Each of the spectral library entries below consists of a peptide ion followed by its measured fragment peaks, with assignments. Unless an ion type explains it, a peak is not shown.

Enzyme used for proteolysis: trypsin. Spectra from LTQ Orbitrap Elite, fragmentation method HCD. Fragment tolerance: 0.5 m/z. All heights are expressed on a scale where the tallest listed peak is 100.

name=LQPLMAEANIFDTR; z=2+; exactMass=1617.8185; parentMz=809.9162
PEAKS
175.15: 4 (y1);
214.22: 4 (a2);
225.13: 18 (b2-NH3);
242.13: 50 (b2);
276.21: 59 (y2);
339.30: 5 (b3);
391.22: 5 (y3);
452.28: 4 (b4);
538.29: 14 (y4);
583.34: 4 (b5);
651.39: 6 (y5);
689.58: 51 (y12²⁺);
744.45: 5 (y13-H2O²⁺);
765.43: 13 (y6);
836.48: 35 (y7);
947.56: 4 (y8-H2O);
965.57: 39 (y8);
966.54: 10 (y8+i);
1036.59: 64 (y9);
1037.58: 22 (y9+i);
1167.65: 77 (y10);
1168.61: 29 (y10+i);
1280.73: 14 (y11);
1281.66: 8 (y11+i);
1377.77: 100 (y12);
1378.74: 54 (y12+i)
ID confidence: 99%

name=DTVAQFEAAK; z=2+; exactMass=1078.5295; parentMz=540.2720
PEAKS
129.14: 9 (y1-H2O);
147.12: 10 (y1);
189.12: 36 (a2);
199.10: 20 (b2-H2O);
217.08: 29 (b2);
218.15: 8 (y2);
283.08: 6 (y5²⁺);
289.18: 11 (y3);
298.14: 47 (b3-H2O);
316.12: 12 (b3);
347.28: 6 (y6²⁺);
387.21: 5 (b4);
418.16: 12 (y4);
432.25: 5 (y8²⁺);
531.49: 12 (prec-H2O²⁺);
547.24: 5 (y5-H2O);
565.34: 24 (y5);
566.39: 7 (y5+i);
675.38: 5 (y6-H2O);
676.32: 12 (y6-NH3);
693.38: 29 (y6);
694.36: 12 (y6+i);
764.45: 100 (y7);
765.41: 37 (y7+i);
863.48: 36 (y8);
864.45: 15 (y8+i)
ID confidence: 99%

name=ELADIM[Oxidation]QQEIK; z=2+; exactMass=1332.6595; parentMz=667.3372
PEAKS
129.13: 32 (y1-H2O);
147.10: 31 (y1);
215.14: 100 (a2);
225.07: 40 (b2-H2O);
243.13: 31 (b2);
260.17: 18 (y2);
296.11: 13 (b3-H2O);
389.23: 17 (y3);
411.18: 37 (b4-H2O);
429.10: 48 (b4);
453.34: 15 (y7²⁺);
514.31: 15 (a5);
517.30: 16 (y4);
627.38: 16 (y5-H2O);
628.34: 20 (y5-NH3);
645.38: 19 (y5);
792.44: 51 (y6);
905.52: 23 (y7);
1020.60: 33 (y8);
1091.58: 41 (y9);
1092.61: 15 (y9+i)
ID confidence: 99%

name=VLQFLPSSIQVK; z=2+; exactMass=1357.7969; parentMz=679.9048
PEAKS
120.09: 5 (Imm-F);
129.09: 4 (y1-H2O);
147.12: 4 (y1);
185.16: 26 (a2);
213.16: 17 (b2);
341.20: 33 (b3);
356.18: 6 (y3-H2O);
357.21: 7 (y3-NH3);
374.21: 9 (y3);
379.87: 15 (y7²⁺);
460.37: 5 (a4);
488.34: 15 (b4);
564.82: 13 (y10-H2O²⁺);
574.38: 5 (y5);
661.48: 11 (y6);
662.46: 5 (y6+i);
740.52: 5 (y7-H2O);
758.50: 100 (y7);
759.48: 32 (y7+i);
871.56: 26 (y8);
872.57: 11 (b8);
1018.63: 26 (y9);
1019.70: 13 (y9+i);
1129.63: 7 (y10-NH3);
1146.75: 6 (y10)
ID confidence: 99%

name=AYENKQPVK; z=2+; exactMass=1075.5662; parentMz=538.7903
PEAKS
129.08: 22 (y1-H2O);
136.09: 20 (Imm-Y);
147.07: 24 (y1);
207.12: 39 (a2);
235.12: 16 (b2);
300.13: 100 (y5²⁺);
343.19: 33 (y3);
503.45: 28 (y8²⁺);
713.40: 21 (y6);
734.39: 16 (b6);
842.48: 27 (y7)
ID confidence: 99%

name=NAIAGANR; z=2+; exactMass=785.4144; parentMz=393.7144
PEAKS
86.24: 22 (Imm-L/I);
157.27: 9 (y1-H2O);
158.12: 45 (a2);
175.14: 8 (y1);
186.10: 39 (b2);
272.18: 6 (y2-NH3);
281.20: 4 (b3-H2O);
282.16: 7 (b3-NH3);
299.23: 22 (b3);
360.23: 3 (y3);
400.27: 3 (y4-NH3);
417.27: 34 (y4);
418.21: 5 (y4+i);
471.27: 5 (y5-NH3);
488.30: 100 (y5);
489.28: 19 (y5+i);
601.39: 46 (y6);
602.36: 13 (y6+i);
672.42: 3 (y7)
ID confidence: 99%